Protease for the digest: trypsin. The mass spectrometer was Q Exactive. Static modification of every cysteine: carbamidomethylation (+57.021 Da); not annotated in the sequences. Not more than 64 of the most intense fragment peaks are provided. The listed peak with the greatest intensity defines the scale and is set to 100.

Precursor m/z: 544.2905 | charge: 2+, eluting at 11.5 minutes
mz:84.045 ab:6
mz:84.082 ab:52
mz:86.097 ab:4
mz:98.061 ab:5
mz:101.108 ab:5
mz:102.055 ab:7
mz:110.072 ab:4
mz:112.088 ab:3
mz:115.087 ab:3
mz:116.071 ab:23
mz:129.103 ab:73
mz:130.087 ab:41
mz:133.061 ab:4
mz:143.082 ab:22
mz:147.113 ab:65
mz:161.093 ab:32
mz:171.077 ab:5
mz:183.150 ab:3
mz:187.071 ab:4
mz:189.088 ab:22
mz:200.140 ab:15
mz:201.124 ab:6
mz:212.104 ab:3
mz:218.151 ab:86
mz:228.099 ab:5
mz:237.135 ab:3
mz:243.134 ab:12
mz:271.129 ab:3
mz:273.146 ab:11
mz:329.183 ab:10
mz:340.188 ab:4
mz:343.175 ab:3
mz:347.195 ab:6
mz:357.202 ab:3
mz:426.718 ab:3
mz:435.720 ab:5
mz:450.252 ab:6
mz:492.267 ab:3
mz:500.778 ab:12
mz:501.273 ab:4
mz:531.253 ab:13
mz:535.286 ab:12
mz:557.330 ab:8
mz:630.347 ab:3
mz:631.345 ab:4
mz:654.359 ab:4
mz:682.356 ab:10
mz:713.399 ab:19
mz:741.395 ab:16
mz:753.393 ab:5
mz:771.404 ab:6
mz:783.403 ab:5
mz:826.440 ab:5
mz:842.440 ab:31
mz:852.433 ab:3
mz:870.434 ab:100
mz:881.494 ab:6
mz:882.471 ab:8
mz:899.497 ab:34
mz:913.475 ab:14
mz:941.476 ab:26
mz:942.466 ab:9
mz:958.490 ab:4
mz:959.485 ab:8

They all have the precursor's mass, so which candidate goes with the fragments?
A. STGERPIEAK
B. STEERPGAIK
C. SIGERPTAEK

A fits best.

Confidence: secure
Annotated peaks:
mz,ion
147.113,y1
218.151,y2
347.195,y3
557.330,y5
899.497,y8
450.252,y8^2
500.778,y9^2
189.088,b2
531.253,b5
741.395,b7
870.434,b8
435.720,b8^2
941.476,b9
129.103,y1-H2O
130.087,y1-NH3
200.140,y2-H2O
201.124,y2-NH3
329.183,y3-H2O
881.494,y8-H2O
882.471,y8-NH3
492.267,y9-NH3^2
171.077,b2-H2O
228.099,b3-H2O
426.718,b8-H2O^2
161.093,a2
713.399,a7
842.440,a8
913.475,a9
535.286,parent-H2O^2
187.071,int(GE)
243.134,int(IE)
340.188,int(PIE)
343.175,int(GER)
84.045,imm E-H2O
84.082,imm K-NH3
86.097,imm L/I
101.108,imm K
102.055,imm E
112.088,imm R-NH3